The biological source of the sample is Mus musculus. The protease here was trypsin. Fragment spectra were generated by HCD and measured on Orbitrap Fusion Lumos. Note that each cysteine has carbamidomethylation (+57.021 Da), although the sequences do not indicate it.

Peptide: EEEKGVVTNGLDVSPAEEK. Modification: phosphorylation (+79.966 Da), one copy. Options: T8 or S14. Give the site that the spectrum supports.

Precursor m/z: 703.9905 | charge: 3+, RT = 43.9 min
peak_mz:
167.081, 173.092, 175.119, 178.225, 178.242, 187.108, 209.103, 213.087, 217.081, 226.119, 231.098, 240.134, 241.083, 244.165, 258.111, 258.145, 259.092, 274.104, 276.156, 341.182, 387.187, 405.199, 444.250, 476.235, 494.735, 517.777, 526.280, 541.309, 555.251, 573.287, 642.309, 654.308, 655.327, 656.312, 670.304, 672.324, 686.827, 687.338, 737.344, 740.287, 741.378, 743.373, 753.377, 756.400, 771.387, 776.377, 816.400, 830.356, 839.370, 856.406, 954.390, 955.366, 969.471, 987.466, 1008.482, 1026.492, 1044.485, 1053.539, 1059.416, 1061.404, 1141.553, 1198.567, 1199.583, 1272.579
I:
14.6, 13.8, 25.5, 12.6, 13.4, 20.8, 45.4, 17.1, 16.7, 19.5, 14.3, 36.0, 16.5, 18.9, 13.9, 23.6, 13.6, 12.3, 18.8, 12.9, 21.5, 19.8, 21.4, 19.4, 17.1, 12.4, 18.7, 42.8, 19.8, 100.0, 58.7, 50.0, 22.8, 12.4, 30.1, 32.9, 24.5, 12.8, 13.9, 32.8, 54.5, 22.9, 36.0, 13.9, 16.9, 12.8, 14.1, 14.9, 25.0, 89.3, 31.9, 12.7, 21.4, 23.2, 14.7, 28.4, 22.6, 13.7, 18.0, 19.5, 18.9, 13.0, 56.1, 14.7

The site is S14: EEEKGVVTNGLDVS(+79.97)PAEEK. S14 accounts for y6 at 740.287, y7 at 839.370 and y8 at 954.390, which T8 cannot do.

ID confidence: 99%
Fragment annotation:
231.098	a2
241.083	b2-H2O
258.145	y2-H2O
259.092	b2
276.156	y2
387.187	y3-H2O
405.199	y3
476.235	y4
555.251	b5-H2O
573.287	y5
642.309	y6-H3PO4
654.308	b6-H2O
670.304	y12++
672.324	b6
740.287	y6
741.378	y7-H3PO4
753.377	b7-H2O
771.387	b7
839.370	y7
856.406	y8-H3PO4
954.390	y8
969.471	b9-NH3
1026.492	b10-NH3